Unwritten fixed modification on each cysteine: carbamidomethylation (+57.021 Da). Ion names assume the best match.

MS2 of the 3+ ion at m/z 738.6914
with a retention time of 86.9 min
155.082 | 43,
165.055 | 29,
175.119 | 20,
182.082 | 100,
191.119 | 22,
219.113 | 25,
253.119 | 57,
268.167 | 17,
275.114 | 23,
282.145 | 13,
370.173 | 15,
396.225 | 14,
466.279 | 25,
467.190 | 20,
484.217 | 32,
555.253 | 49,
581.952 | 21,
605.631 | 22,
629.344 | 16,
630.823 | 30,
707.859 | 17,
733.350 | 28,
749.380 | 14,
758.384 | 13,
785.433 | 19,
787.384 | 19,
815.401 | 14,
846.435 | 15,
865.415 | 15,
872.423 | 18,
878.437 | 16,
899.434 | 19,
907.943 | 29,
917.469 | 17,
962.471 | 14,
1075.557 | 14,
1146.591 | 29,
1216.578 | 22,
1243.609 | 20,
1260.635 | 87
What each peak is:
ion	m/z
y1 +Y	182.08
y2 +A	253.12
b2 +GP	155.08
b3 +L	268.17
b4 +Q	396.23
b9	962.47
b10 +L	1075.56
b11 +A	1146.59
b12 +N	1260.64
b12^2+	630.82
b14^2+ +PG	707.86
b15^2+ +T	758.38
b16^2+ +N	815.40
b17^2+ +N	872.42
b18^2+ +A	907.94
b12-17	1243.61
b15-18^2+	749.38
b18-17^2+	899.43
int. AF-28	191.12
int. AF	219.11
int. NPGT	370.17
int. PGTNN	484.22
int. PGTNNA	555.25
Best hit: GPLQNLSDHLANPGTNNAFAY (prob. 99%)
PTMs: none | Elemental formula: C97H144N28O32 | Calculated mass: 2213.0501 Da | Mass error: +1.0 ppm | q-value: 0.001 | Protein match: Chlorophyll a-b binding protein, chloroplastic (LhcII-4, Q93VE0) | Position in protein: 229-249

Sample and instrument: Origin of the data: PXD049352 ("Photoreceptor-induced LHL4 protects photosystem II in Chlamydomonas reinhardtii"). The sample was sourced from Chlamydomonas reinhardtii. Digestion was done with trypsin. Note that the instrument was Orbitrap Exploris 480.